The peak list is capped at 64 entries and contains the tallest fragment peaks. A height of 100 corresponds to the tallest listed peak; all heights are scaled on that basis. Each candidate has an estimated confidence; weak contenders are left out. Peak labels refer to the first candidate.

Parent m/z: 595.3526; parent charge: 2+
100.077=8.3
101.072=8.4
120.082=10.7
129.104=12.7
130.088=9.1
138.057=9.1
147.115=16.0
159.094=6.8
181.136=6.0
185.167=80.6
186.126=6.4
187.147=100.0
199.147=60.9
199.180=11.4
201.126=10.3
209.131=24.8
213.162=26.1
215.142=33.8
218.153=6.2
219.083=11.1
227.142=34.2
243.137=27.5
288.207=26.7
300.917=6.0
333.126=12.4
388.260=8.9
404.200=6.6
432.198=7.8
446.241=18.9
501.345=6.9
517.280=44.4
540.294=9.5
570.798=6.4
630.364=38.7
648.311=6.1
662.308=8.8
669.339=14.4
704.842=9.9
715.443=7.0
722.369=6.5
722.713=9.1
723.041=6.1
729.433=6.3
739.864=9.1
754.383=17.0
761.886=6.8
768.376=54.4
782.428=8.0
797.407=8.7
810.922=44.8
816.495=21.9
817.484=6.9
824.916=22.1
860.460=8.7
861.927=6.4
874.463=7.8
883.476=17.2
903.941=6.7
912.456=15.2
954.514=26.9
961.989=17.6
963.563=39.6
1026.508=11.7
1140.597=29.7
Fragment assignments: y1+ (147.115), y4+ (388.260), y5+ (501.345), y7+ (715.443), y8+ (816.495), y9+ (963.563), b2+ (227.142), y1-H2O+ (129.104), y1-NH3+ (130.088), b2-H2O+ (209.131), a2+ (199.147), imm(F) (120.082)
Top hit: [+26.0157]-VTFTDVLGAIK [80%] / anything else [20%]
Precursor neutral mass: 1188.691 Da

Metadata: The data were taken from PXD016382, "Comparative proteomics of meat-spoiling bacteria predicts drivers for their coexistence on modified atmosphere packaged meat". Conditions of this sample: material: bacterial cells; medium: meat simulation medium; time: exponential growth phase. Proteolysis: trypsin. The mass spectrometer used was Q Exactive HF-X, with HCD as the fragmentation method.